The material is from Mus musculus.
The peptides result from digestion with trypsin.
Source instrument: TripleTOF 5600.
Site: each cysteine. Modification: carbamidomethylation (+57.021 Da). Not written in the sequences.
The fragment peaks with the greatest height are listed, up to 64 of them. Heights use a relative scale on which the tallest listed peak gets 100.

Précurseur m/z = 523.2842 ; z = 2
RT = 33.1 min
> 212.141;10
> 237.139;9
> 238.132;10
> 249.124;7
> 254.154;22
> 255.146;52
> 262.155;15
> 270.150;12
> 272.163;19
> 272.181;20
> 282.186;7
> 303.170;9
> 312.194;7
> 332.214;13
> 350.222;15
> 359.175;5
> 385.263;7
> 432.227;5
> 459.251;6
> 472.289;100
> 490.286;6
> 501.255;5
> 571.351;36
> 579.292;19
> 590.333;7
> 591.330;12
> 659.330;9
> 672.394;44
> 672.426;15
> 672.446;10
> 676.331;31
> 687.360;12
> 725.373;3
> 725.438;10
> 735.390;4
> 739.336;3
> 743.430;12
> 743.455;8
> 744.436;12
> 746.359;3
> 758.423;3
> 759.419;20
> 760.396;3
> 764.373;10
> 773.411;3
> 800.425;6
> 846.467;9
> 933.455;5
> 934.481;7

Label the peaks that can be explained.
262.155 = y2 +SR; 472.289 = y4 +LP; 672.394 = y6 +SL; 743.430 = y7 +A; 687.360 = b7; 725.438 = y7-H2O

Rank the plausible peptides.
- TSNASLLPSR (confidence 0.95)

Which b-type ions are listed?
b7.

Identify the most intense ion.
The ion at m/z 472.289 is y4, corresponding to the last 4 residues (LPSR), charge 1+.

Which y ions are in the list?
y2, y4, y6 and y7.